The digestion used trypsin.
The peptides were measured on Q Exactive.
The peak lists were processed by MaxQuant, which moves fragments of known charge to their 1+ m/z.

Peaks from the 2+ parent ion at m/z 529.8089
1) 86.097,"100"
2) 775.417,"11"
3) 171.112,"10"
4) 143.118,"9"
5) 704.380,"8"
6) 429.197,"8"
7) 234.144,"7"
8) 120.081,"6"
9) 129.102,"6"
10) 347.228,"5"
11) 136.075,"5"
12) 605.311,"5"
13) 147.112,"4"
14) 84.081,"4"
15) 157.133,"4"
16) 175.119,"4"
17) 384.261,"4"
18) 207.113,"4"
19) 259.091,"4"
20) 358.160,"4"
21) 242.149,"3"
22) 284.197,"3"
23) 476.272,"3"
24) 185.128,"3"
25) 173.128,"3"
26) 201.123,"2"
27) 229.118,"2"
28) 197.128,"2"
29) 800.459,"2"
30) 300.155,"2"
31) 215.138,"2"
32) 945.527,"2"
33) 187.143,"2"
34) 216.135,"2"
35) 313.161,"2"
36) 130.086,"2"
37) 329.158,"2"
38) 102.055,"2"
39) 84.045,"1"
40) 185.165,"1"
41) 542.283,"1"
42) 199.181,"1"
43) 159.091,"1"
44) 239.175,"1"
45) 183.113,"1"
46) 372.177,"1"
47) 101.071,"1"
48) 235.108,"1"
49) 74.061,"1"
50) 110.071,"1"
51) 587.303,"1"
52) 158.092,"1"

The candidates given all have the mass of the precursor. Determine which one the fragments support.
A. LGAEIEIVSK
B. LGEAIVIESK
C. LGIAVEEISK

C, peptide LGIAVEEISK. A count of matched b and y ions gives 5 for A, 6 for B and 10 for C.

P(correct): 99%
Explained peaks: immonium L/I at 86.10 | y7 at 775.42 | b2 at 171.11 | a2 at 143.12 | y6 at 704.38 | internal AVEE at 429.20 | y2 at 234.14 | y1-H2O at 129.10 | y3 at 347.23 | y5 at 605.31 | y1 at 147.11 | immonium K-NH3 at 84.08 | internal IA-CO at 157.13 | internal EE at 259.09 | internal VEE at 358.16 | internal GIA at 242.15 | b3 at 284.20 | y4 at 476.27 | internal IA at 185.13 | internal IS-CO at 173.13 | internal IS at 201.12 | internal VE at 229.12 | internal AVE at 300.16 | y9 at 945.53 | y2-H2O at 216.14 | y1-NH3 at 130.09 | immonium E at 102.06 | immonium E-H2O at 84.05 | internal IS-H2O at 183.11 | internal EEI at 372.18 | y5-H2O at 587.30